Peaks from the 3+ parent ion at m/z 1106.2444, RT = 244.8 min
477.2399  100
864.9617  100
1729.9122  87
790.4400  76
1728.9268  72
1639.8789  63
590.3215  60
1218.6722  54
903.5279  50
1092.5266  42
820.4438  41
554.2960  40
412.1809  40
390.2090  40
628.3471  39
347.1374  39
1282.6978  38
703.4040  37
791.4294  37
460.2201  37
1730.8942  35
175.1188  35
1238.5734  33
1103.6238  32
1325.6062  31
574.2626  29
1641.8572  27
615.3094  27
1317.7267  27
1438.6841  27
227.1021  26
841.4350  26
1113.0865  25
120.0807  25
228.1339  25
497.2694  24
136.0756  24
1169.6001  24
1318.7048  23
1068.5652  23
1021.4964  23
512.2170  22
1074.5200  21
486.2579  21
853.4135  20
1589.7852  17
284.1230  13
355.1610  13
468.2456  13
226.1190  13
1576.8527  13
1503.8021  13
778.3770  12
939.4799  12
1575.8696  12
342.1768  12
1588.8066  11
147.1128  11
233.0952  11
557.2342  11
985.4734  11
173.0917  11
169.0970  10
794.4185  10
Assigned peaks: {"175.1188": "y1", "390.2090": "y3", "477.2399": "y4", "590.3215": "y5", "703.4040": "y6", "790.4400": "y7", "903.5279": "y8", "1103.6238": "y10", "1218.6722": "y11", "1317.7267": "y12", "1728.9268": "y16", "864.9617": "y16²⁺", "1113.0865": "y22²⁺", "486.2579": "b5", "853.4135": "b8", "1021.4964": "b10", "1092.5266": "b11", "1588.8066": "b17", "460.2201": "y4-NH3", "284.1230": "b3-H2O", "355.1610": "b4-H2O", "468.2456": "b5-H2O", "615.3094": "b6-H2O", "778.3770": "b7-H2O", "1074.5200": "b11-H2O", "173.0917": "a2", "169.0970": "int(PA)", "226.1190": "int(GPA)", "227.1021": "int(PE)", "228.1339": "int(QV)", "412.1809": "int(PEGQ)", "497.2694": "int(PASGAL)", "120.0807": "immonium F", "136.0756": "immonium Y"}
Putative peptide: EATALFYGPAAPASGALPEGQVDSLLSIISSQR (probable, 90%)
Molecular formula: C147H234N38O49; Theoretical neutral mass: 3315.6987 Da; Backbone bonds with an ion: 15 of 32; From protein: Protein CASP (CUX1, Q13948); Protein positions: 477-509; Organism: Homo sapiens

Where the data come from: Species sampled: Homo sapiens. Sample details: material: cell line; strain: DOV13. Cleaved with trypsin. Fragmentation type: HCD.